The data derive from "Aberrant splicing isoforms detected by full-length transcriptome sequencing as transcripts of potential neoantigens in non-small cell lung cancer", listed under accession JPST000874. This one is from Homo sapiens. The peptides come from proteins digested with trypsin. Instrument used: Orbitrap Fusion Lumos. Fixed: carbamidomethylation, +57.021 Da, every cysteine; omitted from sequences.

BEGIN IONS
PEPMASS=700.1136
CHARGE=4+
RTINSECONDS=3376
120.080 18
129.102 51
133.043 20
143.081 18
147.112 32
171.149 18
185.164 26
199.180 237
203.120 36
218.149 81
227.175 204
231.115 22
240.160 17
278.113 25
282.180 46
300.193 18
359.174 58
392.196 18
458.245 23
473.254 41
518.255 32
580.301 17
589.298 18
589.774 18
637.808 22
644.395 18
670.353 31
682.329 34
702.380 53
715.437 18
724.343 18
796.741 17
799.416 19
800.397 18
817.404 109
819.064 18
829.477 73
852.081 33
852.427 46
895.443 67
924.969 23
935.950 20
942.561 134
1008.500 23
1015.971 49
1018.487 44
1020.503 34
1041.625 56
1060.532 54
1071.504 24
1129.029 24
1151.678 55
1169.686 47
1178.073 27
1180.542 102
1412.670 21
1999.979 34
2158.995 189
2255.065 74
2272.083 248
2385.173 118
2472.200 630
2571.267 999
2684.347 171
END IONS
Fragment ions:
mz,ion
147.112,y(1) +K
218.149,y(2) +A
518.255,y(5) +GQD
589.298,y(6) +A
702.380,y(7) +L
817.404,y(8) +D
473.254,y(9)^2 +K
1060.532,y(10) +D
580.301,y(11)^2 +V
637.808,y(12)^2 +D
1015.971,y(19)^2
2158.995,y(20) +Q
2272.083,y(21) +L
2385.173,y(22) +L
2472.200,y(23) +S
2571.267,y(24) +V
2684.347,y(25) +L
895.443,y(25)^3
227.175,b(2) +IL
129.102,y(1)-H2O
1071.504,y(20)-NH3^2
2255.065,y(21)-NH3
199.180,a(2)
282.180,internal LVS-H2O
300.193,internal LVS
Leading candidate: ILVSLLQANRNEGDDVDKDLAGQDAK
Probability correct: 0.99
Molecular formula: C117H197N35O44 | Error: -0.0 ppm | Matched intensity: 73% | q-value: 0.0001 | Organism: Homo sapiens | Neutral mass: 2796.425 Da